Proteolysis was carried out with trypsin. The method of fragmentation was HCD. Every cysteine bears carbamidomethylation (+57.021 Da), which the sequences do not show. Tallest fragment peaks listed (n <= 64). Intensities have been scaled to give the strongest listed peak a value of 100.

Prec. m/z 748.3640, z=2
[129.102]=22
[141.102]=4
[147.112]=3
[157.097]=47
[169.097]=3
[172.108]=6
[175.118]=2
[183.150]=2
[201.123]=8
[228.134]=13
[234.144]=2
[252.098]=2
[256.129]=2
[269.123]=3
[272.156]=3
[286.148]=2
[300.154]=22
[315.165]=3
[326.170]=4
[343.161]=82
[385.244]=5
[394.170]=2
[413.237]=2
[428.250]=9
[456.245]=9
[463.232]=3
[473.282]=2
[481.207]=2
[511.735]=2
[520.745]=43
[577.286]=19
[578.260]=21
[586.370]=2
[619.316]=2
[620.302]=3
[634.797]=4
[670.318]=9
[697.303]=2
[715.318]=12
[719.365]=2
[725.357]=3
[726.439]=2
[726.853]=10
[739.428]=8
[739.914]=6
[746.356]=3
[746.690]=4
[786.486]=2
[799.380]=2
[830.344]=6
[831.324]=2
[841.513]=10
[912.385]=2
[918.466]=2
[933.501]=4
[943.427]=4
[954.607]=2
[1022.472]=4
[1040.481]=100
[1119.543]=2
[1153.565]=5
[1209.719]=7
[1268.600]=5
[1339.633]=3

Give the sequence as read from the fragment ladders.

The precursor is at m/z 748.3640, its charge is 2+, and its neutral mass is 1494.713 Da.

y series, read from the C-terminus, starting from water plus a proton (19.018):
y1 147.112: +128.094 = K
y2 234.144: +87.032 = S
y3 394.170: +160.026 = C(+57.02)
y4 481.207: +87.037 = S
y5 578.260: +97.053 = P
y6 715.318: +137.058 = H
y7 830.344: +115.026 = D
y8 943.427: +113.083 = L/I
y9 1040.481: +97.054 = P
y10 1153.565: +113.084 = L/I
y11 1268.600: +115.035 = D
y12 1339.633: +71.033 = A
Subtract the last y ion from the whole peptide (MH+): 156.09 = tentatively R, or G + V, order unknown

Start at 1.007 (a proton) and follow the b series from the N-terminus:
b? 157.097: +156.090 = tentatively R, or G + V, order unknown
b? 228.134: +71.037 = A
b? 343.161: +115.027 = D
b? 456.245: +113.084 = L/I
b? 918.466: +462.221 = a stretch that the mass alone does not identify

So far the sequence reads [156.090 Da]ADLPLDHPSCSK, with masses in place of the unread parts. L is written for L/I.

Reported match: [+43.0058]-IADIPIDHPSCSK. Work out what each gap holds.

[+43.0058]-I accounts for the 156.090 gap (calc. 156.090).
The whole peptide comes to 1494.714 Da, against 1494.713 measured.

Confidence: 0.99
Peak annotations: a1 (129.102), y1 (147.112), b1 (157.097), b2 (228.134), y2 (234.144), internal ADI (300.154), a3 (315.165), internal DIP (326.170), b3 (343.161), y3 (394.170), a4 (428.250), b4 (456.245), internal PIDH (463.232), y4 (481.207), y9-H2O++ (511.735), y9++ (520.745), y10++ (577.286), y5 (578.260), y11++ (634.797), y12++ (670.318), y6-H2O (697.303), y6 (715.318), y7 (830.344), b8 (918.466), y8 (943.427), y9-H2O (1022.472), y9 (1040.481), y10 (1153.565), y11 (1268.600), y12 (1339.633)